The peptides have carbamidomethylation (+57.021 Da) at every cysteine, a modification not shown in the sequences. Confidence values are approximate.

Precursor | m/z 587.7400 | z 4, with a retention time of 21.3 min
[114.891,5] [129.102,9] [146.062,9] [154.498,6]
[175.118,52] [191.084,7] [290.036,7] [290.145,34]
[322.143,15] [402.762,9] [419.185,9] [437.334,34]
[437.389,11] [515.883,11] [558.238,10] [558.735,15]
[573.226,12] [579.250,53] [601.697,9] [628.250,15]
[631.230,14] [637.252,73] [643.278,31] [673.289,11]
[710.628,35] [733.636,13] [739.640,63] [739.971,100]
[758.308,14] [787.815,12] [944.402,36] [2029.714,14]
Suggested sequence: MSNLENDRDERDDDSHEDR
Match probability: 90%
Modified residues: none
Elemental formula: C88H138N32O42S
Monoisotopic mass: 2346.9367 Da
Mass error: -2.5 ppm
Explained intensity: 60%
Bonds covered: 8 of 18
Measured neutral mass: 2346.931 Da
Residues the ladder does not order: N3-D9, E10-D13, S15-H16
Ion assignments:
175.118 y1
191.084 a2
290.145 y2
322.143 y5^2
419.185 y3
628.250 y10-18^2
637.252 y10^2
643.278 y5
710.628 y17^3
739.640 y18^3
739.971 y18^3 13C
758.308 y6

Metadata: The analysed material came from Homo sapiens. Proteins were digested with trypsin. Dissociation method: HCD.